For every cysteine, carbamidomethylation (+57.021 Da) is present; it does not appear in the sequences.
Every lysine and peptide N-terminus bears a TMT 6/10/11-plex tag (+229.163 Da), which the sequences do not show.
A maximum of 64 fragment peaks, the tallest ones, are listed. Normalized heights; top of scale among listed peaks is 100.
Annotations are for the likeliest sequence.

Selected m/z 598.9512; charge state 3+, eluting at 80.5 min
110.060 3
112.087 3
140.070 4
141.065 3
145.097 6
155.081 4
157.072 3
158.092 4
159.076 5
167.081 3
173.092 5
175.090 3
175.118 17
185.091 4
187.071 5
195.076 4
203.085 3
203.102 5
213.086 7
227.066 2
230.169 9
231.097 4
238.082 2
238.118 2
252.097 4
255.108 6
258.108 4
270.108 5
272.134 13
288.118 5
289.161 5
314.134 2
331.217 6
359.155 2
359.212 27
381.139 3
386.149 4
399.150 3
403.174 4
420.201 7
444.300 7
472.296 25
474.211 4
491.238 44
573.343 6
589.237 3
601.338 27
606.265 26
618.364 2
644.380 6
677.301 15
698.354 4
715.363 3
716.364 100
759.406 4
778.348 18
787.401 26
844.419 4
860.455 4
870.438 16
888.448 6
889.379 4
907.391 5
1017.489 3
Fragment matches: 175.118 y1 +R; 289.161 y2 +N; 420.201 y3 +M; 491.238 y4 +A; 606.265 y5 +D; 677.301 y6 +A; 778.348 y7 +T; 907.391 y8 +E; 359.212 b1 +E; 472.296 b2 +L; 601.338 b3 +E; 716.364 b4 +D; 787.401 b5 +A; 888.448 b6 +T; 1017.489 b7 +E; 158.092 y1-NH3; 272.134 y2-NH3; 403.174 y3-NH3; 474.211 y4-NH3; 589.237 y5-NH3; 889.379 y8-H2O; 698.354 b4-H2O; 870.438 b6-H2O; 331.217 a1; 444.300 a2; 573.343 a3; 759.406 a5; 860.455 a6; 145.097 internal AT-CO; 155.081 internal AT-H2O; 159.076 internal DA-CO; 173.092 internal AT; 175.090 internal AM-CO; 187.071 internal DA; 203.085 internal AM; 203.102 internal TE-CO; 213.086 internal TE-H2O; 231.097 internal TE; 258.108 internal ADA; 270.108 internal DAT-H2O; 288.118 internal DAT; 359.155 internal TADA; 112.087 imm R-NH3; 230.169 cleaved tag
Best hit: ELEDATETADAMNR
Est. probability: 99%
Modified residues: only the fixed ones; Calculated monoisotopic mass: 1793.8304 Da; Precursor error: +0.7 ppm; Matched intensity: 88%; Bond coverage: 13 of 13; Order not fixed by the main ion series: none

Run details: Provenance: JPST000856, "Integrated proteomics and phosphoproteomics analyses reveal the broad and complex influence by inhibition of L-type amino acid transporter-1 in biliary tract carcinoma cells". The sample under study is from Homo sapiens. Experimental condition: strain: KKU-100; material: biliary tract cancer cells; extract: whole proteome. Proteins were cut into peptides with trypsin. Mass spectrometer: Q Exactive.